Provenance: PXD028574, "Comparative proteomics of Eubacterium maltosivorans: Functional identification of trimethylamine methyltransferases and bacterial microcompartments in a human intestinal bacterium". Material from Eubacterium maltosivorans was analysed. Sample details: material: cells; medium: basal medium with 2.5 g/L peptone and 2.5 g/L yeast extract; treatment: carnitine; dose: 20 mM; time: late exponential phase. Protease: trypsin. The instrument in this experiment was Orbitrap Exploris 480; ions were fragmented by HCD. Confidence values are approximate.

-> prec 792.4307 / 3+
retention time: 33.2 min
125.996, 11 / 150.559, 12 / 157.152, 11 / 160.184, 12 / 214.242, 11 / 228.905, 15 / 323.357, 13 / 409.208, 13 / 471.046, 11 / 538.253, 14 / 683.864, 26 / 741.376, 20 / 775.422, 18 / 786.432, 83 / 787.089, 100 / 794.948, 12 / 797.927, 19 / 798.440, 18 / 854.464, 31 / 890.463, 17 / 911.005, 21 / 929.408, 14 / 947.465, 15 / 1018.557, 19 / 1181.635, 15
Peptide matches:
* QPLSEIIIDGKYKDTLGDLTR	90%
Formula: C105H175N27O35
Calculated mass: 2374.2744 Da
Mass error: -1.7 ppm
Cleavages seen: 9 of 20
Neutral mass: 2374.270 Da
Order not shown by the fragments: Q1-E5, G10-K11, T15-R21
Annotation: b4-NH3 (409.208); b5-NH3 (538.253); y12++ (683.864); y13++ (741.376); y7 (775.422); parent-H2O+++ (786.432); y14++ (797.927); y15++ (854.464); y8 (890.463); y16++ (911.005); y9 (1018.557); y10 (1181.635)